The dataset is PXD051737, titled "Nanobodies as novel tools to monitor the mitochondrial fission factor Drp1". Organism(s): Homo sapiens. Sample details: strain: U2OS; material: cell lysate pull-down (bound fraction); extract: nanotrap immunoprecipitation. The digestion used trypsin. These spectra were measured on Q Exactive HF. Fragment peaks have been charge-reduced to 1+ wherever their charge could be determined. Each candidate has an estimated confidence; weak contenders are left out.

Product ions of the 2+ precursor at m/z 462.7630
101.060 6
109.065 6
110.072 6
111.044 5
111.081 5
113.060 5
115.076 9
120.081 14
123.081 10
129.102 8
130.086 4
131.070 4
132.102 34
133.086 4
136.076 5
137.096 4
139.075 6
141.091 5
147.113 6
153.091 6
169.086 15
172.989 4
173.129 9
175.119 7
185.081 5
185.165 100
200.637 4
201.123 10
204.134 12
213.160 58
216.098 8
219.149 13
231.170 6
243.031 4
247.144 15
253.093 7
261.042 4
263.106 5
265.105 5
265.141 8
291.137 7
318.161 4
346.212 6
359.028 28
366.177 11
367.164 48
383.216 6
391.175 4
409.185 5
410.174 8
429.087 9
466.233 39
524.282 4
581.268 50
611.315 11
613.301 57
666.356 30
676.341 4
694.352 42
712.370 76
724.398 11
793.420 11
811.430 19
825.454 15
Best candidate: VLVFVM[Dioxidation]GK
Confidence: 90%
Alternatives: none found
Precursor error: -3.9 ppm; Explained intensity: 51%; Cleavages seen: 7 of 7; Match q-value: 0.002; Protein match: Profilin-2 (PFN2, P35080); Location: 109-116
Matched peaks: 120.08: imm(F); 129.10: y1-H2O; 130.09: y1-NH3; 147.11: y1; 185.17: a2; 204.13: y2; 213.16: b2; 219.15: VF-CO internal; 247.14: VF internal; 263.11: VM[Dioxidation] internal; 346.21: VFV internal; 367.16: y3; 410.17: FVM[Dioxidation] internal; 466.23: y4; 613.30: y5; 712.37: y6; 825.45: y7